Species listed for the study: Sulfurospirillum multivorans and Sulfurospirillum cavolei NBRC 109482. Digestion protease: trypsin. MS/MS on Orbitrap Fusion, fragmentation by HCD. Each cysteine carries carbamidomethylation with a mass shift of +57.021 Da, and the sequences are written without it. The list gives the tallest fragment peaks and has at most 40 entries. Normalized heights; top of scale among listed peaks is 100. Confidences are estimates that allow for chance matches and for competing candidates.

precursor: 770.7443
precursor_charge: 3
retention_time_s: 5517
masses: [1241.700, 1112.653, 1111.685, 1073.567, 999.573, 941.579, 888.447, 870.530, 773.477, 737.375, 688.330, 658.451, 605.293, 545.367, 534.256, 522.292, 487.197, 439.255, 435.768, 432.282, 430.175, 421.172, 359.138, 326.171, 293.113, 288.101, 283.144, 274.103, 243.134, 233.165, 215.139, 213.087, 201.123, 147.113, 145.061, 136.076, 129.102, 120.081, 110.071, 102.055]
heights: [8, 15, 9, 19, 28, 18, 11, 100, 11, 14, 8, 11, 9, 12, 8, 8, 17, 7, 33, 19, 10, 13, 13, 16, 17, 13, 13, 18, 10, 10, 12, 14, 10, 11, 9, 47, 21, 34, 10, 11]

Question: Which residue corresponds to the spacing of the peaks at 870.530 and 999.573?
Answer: Between the peaks lies a gap of 129.043, matching glutamate (E), for which the residue mass is 129.043.

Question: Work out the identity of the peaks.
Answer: y1 147.113, y4 432.282, y5 545.367, y6 658.451, y7 773.477, y8 870.530, y8^2+ 435.768, y9 999.573, y10 1112.653, y11 1241.700, b2 145.061, b3 274.103, b4 421.172, b5 534.256, b6 605.293, y1-H2O 129.102, y2-NH3 201.123, b7-H2O 688.330, b9-H2O 888.447, internal PD 213.087, internal IT 215.139, internal EI 243.134, internal YE 293.113, internal PDI 326.171, internal PDII 439.255, E immonium 102.055, F immonium 120.081, Y immonium 136.076

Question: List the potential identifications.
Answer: SGEFLATSLYEIEPDIITLAK, confident, 99%